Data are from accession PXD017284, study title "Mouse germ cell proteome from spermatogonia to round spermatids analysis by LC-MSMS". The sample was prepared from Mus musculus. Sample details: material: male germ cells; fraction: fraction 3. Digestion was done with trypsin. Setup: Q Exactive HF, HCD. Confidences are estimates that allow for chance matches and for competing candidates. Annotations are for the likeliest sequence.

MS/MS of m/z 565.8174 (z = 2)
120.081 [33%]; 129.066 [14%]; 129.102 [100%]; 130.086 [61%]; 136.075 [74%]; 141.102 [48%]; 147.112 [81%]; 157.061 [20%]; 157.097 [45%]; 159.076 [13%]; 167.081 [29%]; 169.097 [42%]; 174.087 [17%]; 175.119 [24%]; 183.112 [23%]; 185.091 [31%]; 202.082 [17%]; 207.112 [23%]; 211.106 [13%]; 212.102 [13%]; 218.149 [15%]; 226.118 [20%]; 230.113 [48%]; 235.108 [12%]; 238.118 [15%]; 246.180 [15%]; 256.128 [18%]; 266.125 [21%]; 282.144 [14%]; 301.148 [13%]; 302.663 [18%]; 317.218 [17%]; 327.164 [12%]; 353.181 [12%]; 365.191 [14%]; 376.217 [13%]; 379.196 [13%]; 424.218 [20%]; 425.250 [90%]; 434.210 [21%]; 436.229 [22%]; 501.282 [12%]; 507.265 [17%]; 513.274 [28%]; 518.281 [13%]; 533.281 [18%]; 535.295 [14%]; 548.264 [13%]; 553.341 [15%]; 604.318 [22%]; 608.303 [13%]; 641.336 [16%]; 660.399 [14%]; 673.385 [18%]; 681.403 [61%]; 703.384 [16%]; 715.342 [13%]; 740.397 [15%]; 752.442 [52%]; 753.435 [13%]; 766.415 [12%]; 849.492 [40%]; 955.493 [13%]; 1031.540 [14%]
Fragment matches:
ion	m/z
y1 +K	147.112
y2 +V	246.180
y3 +A	317.218
y5 +HV	553.341
y7 +GA	681.403
y8 +A	752.442
y9 +P	849.492
y9++	425.250
b2 +[Gln->pyro-Glu]-QV	211.106
b3 +A	282.144
b4 +P	379.196
b8	715.342
y1-H2O	129.102
y1-NH3	130.086
a2	183.112
internal-PAG	226.118
internal-GAH	266.125
internal-GAHV	365.191
internal-PAGAH	434.210
internal-PAGAHV	533.281
Candidates, best first: {"[Gln->pyro-Glu]-QVAPAGAHVAVK": 0.99}
Molecular formula: C51H83N15O14
Monoisotopic mass: 1129.6244 Da
Mass error: -3.7 ppm
Cleavages seen: 9 of 11
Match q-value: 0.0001
Protein: Polynucleotide 5'-hydroxyl-kinase NOL9 (Nol9, Q3TZX8)
Protein's organism: Mus musculus